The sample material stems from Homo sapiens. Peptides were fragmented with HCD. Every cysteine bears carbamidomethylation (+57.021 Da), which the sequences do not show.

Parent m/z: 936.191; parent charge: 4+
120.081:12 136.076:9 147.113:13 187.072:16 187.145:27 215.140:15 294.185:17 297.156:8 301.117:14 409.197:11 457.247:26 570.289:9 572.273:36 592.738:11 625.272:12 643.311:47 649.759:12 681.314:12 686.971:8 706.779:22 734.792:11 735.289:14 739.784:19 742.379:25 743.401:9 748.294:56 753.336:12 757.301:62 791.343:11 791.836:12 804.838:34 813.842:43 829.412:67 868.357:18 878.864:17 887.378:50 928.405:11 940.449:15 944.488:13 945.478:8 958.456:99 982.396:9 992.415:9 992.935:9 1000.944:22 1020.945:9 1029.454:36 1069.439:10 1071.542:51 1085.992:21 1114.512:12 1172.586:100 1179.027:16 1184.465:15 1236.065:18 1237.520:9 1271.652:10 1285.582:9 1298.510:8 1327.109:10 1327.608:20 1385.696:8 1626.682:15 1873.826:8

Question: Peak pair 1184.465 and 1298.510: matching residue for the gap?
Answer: The observed gap, 114.045, agrees with the residue mass of asparagine (N), 114.043.

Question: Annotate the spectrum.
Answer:
147.113	y1 +K
294.185	y2 +F
457.247	y3 +Y
572.273	y4 +D
643.311	y5 +A
742.379	y6 +V
829.412	y7 +S
958.456	y8 +E
1071.542	y9 +I
1172.586	y10 +T
1271.652	y11 +V
1385.696	y12 +N
409.197	b3 +RHD
625.272	b5 +SE
753.336	b6 +Q
868.357	b7 +D
982.396	b8 +N
1069.439	b9 +S
1184.465	b10 +D
592.738	b10^2
1298.510	b11 +N
649.759	b11^2
706.779	b12^2 +N
757.301	b13^2 +T
1626.682	b14 +I
813.842	b14^2
887.378	b15^2 +F
1000.944	b17^2 +VQ
1029.454	b18^2 +G
1085.992	b19^2 +L
1114.512	b20^2 +G
1179.027	b21^2 +E
1236.065	b22^2 +N
1285.582	b23^2 +V
940.449	y8-H2O
748.294	b13-H2O^2
804.838	b14-H2O^2
878.864	b15-NH3^2
928.405	b16-NH3^2
1020.945	b18-NH3^2
1327.109	b24-H2O^2
1327.608	b24-NH3^2
187.072	int. GE
187.145	int. TI-CO
215.140	int. TI
301.117	int. GEN
120.081	immonium F
136.076	immonium Y

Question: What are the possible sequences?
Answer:
1) RHDSEQDNSDNNTIFVQGLGENVTIESVADYFK, 0.99

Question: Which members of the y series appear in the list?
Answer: y1, y2, y3, y4, y5, y6, y7, y8, y9, y10, y11 and y12.

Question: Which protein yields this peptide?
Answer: RNA-binding protein FUS (FUS, P35637), residues 274 to 306.

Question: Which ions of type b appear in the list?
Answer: b3, b5, b6, b7, b8, b9, b10, b11, b12, b13, b14, b15, b17, b18, b19, b20, b21, b22 and b23.

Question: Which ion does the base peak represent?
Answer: The peak at m/z 1172.586 is the ion y10, which here means the last 10 residues (TIESVADYFK), charge 1+.